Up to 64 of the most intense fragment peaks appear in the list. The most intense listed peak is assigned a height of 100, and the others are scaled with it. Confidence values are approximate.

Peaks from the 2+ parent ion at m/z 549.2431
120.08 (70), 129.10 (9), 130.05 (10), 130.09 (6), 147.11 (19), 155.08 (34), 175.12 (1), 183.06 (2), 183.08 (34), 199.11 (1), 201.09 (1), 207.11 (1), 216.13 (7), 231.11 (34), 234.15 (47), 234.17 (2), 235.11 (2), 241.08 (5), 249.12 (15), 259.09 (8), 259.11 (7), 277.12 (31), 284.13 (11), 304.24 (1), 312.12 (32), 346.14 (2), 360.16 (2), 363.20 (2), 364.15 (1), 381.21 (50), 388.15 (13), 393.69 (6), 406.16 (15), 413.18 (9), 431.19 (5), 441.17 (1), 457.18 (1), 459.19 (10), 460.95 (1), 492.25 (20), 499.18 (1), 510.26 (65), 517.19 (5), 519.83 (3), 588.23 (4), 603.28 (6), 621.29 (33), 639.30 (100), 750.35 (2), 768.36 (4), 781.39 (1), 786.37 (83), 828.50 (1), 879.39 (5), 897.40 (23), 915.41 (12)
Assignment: (pyro)-QAEFEEFSK - confident
Precursor mass error: +0.3 ppm | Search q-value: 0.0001 | Taxon: Trichoplusia ni | Order not shown by the fragments: Q1-A2
Peaks accounted for:
y1+ 147.11
y2+ 234.15
y3+ 381.21
y4+ 510.26
y5+ 639.30
y6+ 786.37
y6++ 393.69
y7+ 915.41
b2+ 183.08
b3+ 312.12
b4+ 459.19
b5+ 588.23
y1-H2O+ 129.10
y1-NH3+ 130.09
y2-H2O+ 216.13
y3-H2O+ 363.20
y4-H2O+ 492.25
y5-H2O+ 621.29
y6-H2O+ 768.36
y7-H2O+ 897.40
b4-H2O+ 441.17
a2+ 155.08
a3+ 284.13
a4+ 431.19
int(AE) 201.09
int(FS-CO) 207.11
int(FS) 235.11
int(EE-H2O) 241.08
int(EF-CO) 249.12
int(EE) 259.09
int(EF-H2O) 259.11
int(EF) 277.12
int(EFS-H2O) 346.14
int(EFS) 364.15
int(EFE-H2O) 388.15
int(EFE) 406.16
imm. F 120.08

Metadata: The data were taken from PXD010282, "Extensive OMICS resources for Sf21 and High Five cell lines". The study covers Spodoptera frugiperda and Trichoplusia ni. Experimental condition: strain: High Five; material: cells; extract: tryptic peptides, high pH reversed-phase prefractionated; method: MaxQuant Andromeda peak list, HCD FTMS. Proteolysis was carried out with trypsin. The peak lists were processed by MaxQuant, which moves fragments of known charge to their 1+ m/z.